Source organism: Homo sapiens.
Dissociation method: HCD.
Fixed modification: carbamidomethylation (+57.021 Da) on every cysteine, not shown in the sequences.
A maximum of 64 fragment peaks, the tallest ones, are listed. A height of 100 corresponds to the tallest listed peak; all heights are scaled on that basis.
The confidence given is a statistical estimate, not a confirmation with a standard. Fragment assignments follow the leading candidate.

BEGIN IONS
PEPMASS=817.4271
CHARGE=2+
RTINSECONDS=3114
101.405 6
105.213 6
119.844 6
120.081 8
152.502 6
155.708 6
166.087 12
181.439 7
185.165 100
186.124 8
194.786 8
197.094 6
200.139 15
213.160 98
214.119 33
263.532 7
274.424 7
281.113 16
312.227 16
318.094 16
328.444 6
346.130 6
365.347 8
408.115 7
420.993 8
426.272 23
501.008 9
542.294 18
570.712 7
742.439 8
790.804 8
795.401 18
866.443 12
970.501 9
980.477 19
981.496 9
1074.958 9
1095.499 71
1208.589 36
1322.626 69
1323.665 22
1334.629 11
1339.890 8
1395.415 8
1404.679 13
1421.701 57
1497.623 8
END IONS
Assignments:
| m/z | ion |
|---|---|
| 166.087 | y1 |
| 281.113 | y2 |
| 795.401 | y7 |
| 980.477 | y9 |
| 1095.499 | y10 |
| 1208.589 | y11 |
| 1322.626 | y12 |
| 1421.701 | y13 |
| 213.160 | b2 |
| 312.227 | b3 |
| 426.272 | b4 |
| 1404.679 | y13-NH3 |
| 185.165 | a2 |
| 186.124 | internal VN-CO |
| 200.139 | internal AK |
| 214.119 | internal VN |
| 318.094 | internal SDD |
| 120.081 | imm F |
Likeliest peptide: LVVNIDNAKLASDDF, confident, 99%
Mods: none | Calculated mass: 1632.8359 Da | Explained intensity: 72% | Source protein: Keratin, type I cuticular Ha4 (KRT34, O76011) | Position in protein: 127-141 | Taxon: Homo sapiens | Precursor neutral mass: 1632.840 Da | Order not shown by the fragments: L1-V2, N7-A8, K9-D13